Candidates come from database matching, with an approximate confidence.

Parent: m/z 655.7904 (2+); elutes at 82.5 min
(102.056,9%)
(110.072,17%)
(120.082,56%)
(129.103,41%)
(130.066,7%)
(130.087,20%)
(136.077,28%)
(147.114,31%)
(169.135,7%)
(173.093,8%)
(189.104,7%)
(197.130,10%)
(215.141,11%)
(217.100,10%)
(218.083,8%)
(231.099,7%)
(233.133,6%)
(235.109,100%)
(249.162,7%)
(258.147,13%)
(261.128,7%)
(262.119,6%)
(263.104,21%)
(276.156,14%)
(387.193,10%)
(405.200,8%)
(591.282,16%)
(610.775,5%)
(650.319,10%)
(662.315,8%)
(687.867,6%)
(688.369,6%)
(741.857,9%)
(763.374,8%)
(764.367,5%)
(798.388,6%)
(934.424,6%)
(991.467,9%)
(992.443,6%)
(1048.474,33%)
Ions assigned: 147.114: y1 +K | 276.156: y2 +E | 405.200: y3 +E | 591.282: y4 +W | 662.315: y5 +A | 763.374: y6 +T | 934.424: y8 +GN | 991.467: y9 +G | 1048.474: y10 +G | 263.104: b2 +N(deam)F | 129.103: y1-H2O | 130.087: y1-NH3 | 258.147: y2-H2O | 387.193: y3-H2O | 235.109: a2 | 173.093: internal-TA | 262.119: internal-FGG | 102.056: imm. E | 120.082: imm. F
Peptide call: N(deam)FGGGNTAWEEK (99%)
Mods: deamidation on N1
Molecular formula: C57H79N15O21
Calculated monoisotopic mass: 1309.5575 Da
Share of listed intensity explained: 69%
Order taken from the database: N1-F2, G5-N6

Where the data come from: Sample: Homo sapiens. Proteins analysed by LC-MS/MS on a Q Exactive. Sample details: method: Q Exactive, LC-MS/MS. Proteins were digested with trypsin. Fragmented using HCD.